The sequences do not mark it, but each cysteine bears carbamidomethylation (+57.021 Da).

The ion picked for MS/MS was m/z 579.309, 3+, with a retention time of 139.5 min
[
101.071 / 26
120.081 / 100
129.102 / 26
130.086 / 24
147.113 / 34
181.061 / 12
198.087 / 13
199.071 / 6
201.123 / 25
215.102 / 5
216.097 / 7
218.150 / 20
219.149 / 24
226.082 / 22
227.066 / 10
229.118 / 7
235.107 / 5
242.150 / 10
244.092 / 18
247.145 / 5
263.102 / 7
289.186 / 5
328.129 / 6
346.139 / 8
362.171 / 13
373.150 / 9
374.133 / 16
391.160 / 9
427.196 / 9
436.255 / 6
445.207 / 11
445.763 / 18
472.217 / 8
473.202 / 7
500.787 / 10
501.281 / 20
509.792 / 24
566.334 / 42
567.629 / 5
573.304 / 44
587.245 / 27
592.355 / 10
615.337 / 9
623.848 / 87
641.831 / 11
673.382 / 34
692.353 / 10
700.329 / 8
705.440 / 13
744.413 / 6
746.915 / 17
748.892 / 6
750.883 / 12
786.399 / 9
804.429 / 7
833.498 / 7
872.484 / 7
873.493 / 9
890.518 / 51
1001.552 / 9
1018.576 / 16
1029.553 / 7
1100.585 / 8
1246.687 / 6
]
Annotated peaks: 147.11 [y1 +K] | 218.15 [y2 +A] | 289.19 [y3 +A] | 436.26 [y4 +F] | 592.36 [y5 +R] | 705.44 [y6 +L] | 833.50 [y7 +Q] | 890.52 [y8 +G] | 445.76 [y8^2] | 1018.58 [y9 +Q] | 509.79 [y9^2] | 566.33 [y10^2 +L] | 1246.69 [y11 +D] | 623.85 [y11^2] | 673.38 [y12^2 +V] | 746.92 [y13^2 +F] | 804.43 [y14^2 +D] | 244.09 [b2 +QD] | 391.16 [b3 +F] | 129.10 [y1-H2O] | 130.09 [y1-NH3] | 201.12 [y2-NH3] | 873.49 [y8-NH3] | 1001.55 [y9-NH3] | 501.28 [y9-NH3^2] | 615.34 [y11-NH3^2] | 226.08 [b2-H2O] | 227.07 [b2-NH3] | 373.15 [b3-H2O] | 374.13 [b3-NH3] | 472.22 [b4-H2O] | 473.20 [b4-NH3] | 587.25 [b5-H2O] | 700.33 [b6-H2O] | 641.83 [b11-H2O^2] | 750.88 [b13-H2O^2] | 786.40 [b14-H2O^2] | 101.07 [a1] | 216.10 [a2] | 573.30 [prec-H2O^3] | 215.10 [int. VD] | 219.15 [int. FV-CO] | 229.12 [int. DL] | 235.11 [int. DF-CO] | 242.15 [int. LQ] | 247.15 [int. FV] | 263.10 [int. DF] | 362.17 [int. DFV] | 120.08 [imm. F]
First choice: QDFVDLQGQLRFAAK (99%)
Modified residues: none
Theoretical neutral mass: 1734.9053 Da
Intensity explained: 88%
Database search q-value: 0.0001
Species: Homo sapiens
Measured neutral mass: 1734.905 Da
Stretches of unproven order: none

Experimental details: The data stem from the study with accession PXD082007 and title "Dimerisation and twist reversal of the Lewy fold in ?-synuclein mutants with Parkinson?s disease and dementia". The biological material was derived from Homo sapiens. Digestion was done with trypsin. Fragmentation type: HCD.